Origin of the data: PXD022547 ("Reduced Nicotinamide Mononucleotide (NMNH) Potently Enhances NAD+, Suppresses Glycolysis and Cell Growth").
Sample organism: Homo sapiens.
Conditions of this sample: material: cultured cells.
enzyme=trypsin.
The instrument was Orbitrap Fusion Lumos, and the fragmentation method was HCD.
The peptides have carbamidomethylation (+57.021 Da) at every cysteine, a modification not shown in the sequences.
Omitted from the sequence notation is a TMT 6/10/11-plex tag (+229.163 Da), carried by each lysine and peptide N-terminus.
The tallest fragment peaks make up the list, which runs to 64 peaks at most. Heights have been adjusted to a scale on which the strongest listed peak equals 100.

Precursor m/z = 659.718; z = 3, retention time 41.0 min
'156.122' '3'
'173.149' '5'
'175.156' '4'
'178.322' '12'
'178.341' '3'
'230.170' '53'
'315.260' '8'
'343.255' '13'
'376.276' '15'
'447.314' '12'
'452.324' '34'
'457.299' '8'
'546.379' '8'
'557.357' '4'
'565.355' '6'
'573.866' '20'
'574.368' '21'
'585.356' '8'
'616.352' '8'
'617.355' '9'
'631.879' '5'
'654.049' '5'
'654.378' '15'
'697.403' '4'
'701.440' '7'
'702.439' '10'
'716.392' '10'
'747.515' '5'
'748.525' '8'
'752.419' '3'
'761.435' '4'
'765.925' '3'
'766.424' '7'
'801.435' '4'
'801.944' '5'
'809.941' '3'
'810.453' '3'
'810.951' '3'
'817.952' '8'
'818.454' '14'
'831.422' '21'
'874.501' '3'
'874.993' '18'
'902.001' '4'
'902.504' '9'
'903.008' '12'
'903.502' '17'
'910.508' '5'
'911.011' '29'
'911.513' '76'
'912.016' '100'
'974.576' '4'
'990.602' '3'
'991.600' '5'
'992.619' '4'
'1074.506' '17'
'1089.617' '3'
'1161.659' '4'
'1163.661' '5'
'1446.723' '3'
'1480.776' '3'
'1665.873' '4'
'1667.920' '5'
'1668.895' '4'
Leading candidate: LNQMDQDKVAK
Certainty: 99%
Other contenders: n/a
Formula: C77[13C]12H152N19[15N]3O25S | Monoisotopic mass: 1976.1333 Da | Share of listed intensity explained: 41% | Backbone bonds with an ion: 9 of 10 | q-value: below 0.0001 | From protein: DNA replication licensing factor MCM2 (MCM2, P49736) | Residues: 735-745 | Taxon: Homo sapiens | Observed mass: 1976.132 Da
Marked peaks: tag ion = 230.170 | y4 2+ = 452.324 | y6 2+ isotope = 574.368 | b5 = 831.422 | y6 2+ = 573.866 | b7 = 1074.506 | y1 = 376.276 | y10 2+ isotope = 818.454 | b1 = 343.255 | y2 = 447.314 | b4 = 716.392 | b2 = 457.299 | b3 = 585.356 | a1 = 315.260 | y3 = 546.379 | y10 2+ = 817.952 | y6-NH3 2+ = 565.355 | precursor-NH3 3+ = 654.049 | b10 2+ isotope = 801.944 | a3 = 557.357 | b10 2+ = 801.435 | y9-NH3 2+ = 752.419 | b9 2+ = 765.925